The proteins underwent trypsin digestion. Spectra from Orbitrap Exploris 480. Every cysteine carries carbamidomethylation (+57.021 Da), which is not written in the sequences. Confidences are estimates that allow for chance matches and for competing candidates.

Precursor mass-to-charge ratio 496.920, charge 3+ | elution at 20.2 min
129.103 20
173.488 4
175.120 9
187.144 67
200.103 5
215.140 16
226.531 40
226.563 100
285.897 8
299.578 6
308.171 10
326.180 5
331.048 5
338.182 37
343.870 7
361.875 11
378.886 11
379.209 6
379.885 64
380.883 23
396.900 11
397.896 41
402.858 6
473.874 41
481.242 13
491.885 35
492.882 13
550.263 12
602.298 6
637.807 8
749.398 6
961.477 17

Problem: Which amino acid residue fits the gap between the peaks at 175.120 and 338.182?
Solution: Observed 163.062, residue mass 163.063, matched to tyrosine (Y).

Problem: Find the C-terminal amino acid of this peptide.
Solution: Arginine, i.e. R.

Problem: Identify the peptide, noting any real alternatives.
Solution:
  TLAGANPDAKPDYR (99%)

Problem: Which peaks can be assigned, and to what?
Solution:
y1: 175.12
a2: 187.14
int. AGA: 200.10
b2: 215.14
y2: 338.18
y8(2+): 481.24
y4: 550.26
y11(2+): 602.30
y12(2+): 637.81
y6: 749.40
y8: 961.48

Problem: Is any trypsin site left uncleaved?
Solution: None were missed.